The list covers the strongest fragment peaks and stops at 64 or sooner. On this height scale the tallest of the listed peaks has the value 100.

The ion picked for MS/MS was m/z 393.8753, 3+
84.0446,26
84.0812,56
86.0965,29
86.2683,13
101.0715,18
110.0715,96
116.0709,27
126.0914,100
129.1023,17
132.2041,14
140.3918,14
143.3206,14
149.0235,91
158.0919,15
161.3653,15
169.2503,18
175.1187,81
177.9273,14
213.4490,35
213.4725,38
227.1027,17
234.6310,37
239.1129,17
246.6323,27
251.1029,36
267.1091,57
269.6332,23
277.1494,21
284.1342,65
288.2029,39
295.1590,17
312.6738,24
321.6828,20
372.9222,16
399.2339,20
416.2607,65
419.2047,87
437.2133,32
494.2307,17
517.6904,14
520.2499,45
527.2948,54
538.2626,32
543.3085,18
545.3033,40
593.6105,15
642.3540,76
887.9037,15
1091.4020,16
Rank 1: HEK[Acetyl]TPEQLR
Chance of being right: 99%
Molecular formula: C50H82N16O17
Calculated mass: 1178.6044 Da
Share of listed intensity explained: 60%
Backbone bonds with an ion: 7 of 8
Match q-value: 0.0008
Protein match: Medium-chain acyl-CoA ligase ACSF2, mitochondrial (ACSF2, Q96CM8)
Measured neutral mass: 1178.604 Da
Termini: one end was not made by the enzyme
Peaks accounted for: 84.0446 is E-H2O immonium, 86.0965 is L/I immonium, 101.0715 is Q immonium, 110.0715 is H immonium, 126.0914 is K(ac)-NH3 immonium, 158.0919 is y(1)-NH3, 175.1187 is y(1), 227.1027 is internal PE, 239.1129 is a(2), 267.1091 is b(2), 269.6332 is b(4)²⁺, 288.2029 is y(2), 312.6738 is y(5)-H2O²⁺, 321.6828 is y(5)²⁺, 399.2339 is y(3)-NH3, 416.2607 is y(3), 419.2047 is b(3)-H2O, 437.2133 is b(3), 520.2499 is b(4)-H2O, 527.2948 is y(4)-H2O, 538.2626 is b(4), 545.3033 is y(4), 642.3540 is y(5)

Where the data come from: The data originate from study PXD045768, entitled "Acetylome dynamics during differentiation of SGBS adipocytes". Material from Homo sapiens was analysed. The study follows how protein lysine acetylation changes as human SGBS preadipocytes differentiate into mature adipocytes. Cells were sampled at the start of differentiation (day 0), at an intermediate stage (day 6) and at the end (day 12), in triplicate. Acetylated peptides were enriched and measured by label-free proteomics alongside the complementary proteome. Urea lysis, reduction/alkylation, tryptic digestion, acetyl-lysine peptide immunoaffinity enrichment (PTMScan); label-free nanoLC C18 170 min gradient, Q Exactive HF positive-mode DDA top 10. Experimental condition: strain: SGBS; material: differentiating adipocytes (cells); treatment: adipogenic differentiation; extract: acetyl-lysine immunoaffinity enriched peptides. Digestion of the proteins employed trypsin. Mass spectrometer: Q Exactive HF.